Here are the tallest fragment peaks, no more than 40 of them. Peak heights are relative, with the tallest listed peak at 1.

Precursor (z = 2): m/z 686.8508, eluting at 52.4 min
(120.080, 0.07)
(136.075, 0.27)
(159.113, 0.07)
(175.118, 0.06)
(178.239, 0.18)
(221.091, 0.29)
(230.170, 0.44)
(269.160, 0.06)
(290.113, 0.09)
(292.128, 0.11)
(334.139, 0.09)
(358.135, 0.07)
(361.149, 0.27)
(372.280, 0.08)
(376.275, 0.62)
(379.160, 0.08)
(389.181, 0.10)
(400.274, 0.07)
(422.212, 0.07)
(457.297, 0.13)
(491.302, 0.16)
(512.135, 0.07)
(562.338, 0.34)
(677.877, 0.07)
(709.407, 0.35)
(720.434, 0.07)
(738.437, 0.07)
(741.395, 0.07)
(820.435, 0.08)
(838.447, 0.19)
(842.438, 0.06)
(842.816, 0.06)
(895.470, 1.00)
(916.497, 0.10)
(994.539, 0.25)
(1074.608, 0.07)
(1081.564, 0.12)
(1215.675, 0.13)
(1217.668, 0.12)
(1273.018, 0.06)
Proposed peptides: {"YGASVGEFADK(+229.16)": "very strong"}
Modified residues: a TMT 6/10/11-plex tag on K11; Monoisotopic mass: 1371.6873 Da; Mass error: -0.2 ppm; Matched intensity: 71%; From protein: ATP synthase subunit b (ATP5PB, A0ABI7Z181); Taxon: Felis catus; Observed mass: 1371.687 Da; Order not shown by the fragments: Y1-G2
Peak identities: {"120.080": "immonium F", "136.075": "immonium Y", "221.091": "b2", "230.170": "whole tag", "292.128": "b3", "334.139": "internal-GEF", "361.149": "b4-H2O", "376.275": "y1", "379.160": "b4", "491.302": "y2", "562.338": "y3", "709.407": "y4", "820.435": "y5-H2O", "838.447": "y5", "895.470": "y6", "994.539": "y7", "1081.564": "y8"}

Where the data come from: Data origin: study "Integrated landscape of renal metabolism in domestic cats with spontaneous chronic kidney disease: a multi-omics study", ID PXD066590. Derived from Felis catus. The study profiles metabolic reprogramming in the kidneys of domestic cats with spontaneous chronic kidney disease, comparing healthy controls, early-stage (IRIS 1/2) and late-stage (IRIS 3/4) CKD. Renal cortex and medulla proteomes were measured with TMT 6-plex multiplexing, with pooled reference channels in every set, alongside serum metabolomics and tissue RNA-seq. Sample details: material: kidney cortex. Protease for the digest: trypsin. Instrument of acquisition: Orbitrap Fusion Lumos.